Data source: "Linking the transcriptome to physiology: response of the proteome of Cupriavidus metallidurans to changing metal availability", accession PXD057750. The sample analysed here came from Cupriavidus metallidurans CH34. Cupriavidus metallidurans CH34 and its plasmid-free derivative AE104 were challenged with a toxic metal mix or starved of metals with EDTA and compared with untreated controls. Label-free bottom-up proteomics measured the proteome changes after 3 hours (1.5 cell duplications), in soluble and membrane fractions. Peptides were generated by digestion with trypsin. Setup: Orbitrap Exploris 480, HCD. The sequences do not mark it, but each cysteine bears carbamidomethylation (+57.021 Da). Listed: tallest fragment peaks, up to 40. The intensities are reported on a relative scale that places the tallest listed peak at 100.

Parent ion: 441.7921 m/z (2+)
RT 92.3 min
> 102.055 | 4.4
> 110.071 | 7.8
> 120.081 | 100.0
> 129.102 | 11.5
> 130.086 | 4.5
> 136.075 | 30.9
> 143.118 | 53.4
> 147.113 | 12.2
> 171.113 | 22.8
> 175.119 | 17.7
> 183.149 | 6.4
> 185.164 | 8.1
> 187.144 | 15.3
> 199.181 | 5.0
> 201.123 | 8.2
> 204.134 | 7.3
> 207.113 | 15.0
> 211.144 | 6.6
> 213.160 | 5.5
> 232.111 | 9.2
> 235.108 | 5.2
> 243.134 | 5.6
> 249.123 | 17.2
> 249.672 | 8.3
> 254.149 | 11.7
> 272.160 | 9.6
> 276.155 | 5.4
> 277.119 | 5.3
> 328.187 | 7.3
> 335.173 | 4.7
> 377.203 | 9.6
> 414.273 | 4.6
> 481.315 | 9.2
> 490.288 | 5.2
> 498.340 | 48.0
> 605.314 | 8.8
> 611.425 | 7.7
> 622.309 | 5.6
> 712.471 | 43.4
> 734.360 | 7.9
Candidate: AVTLPLLR (high)
Formula: C41H75N11O10
Explained intensity: 40%
Backbone bonds with an ion: 4 of 7
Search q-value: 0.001
Measured neutral mass: 881.570 Da
Interpreted peaks: 175.119 = y1+ | 498.340 = y4+ | 249.672 = y4++ | 611.425 = y5+ | 712.471 = y6+ | 171.113 = b2+ | 272.160 = b3+ | 481.315 = y4-NH3+ | 254.149 = b3-H2O+ | 143.118 = a2+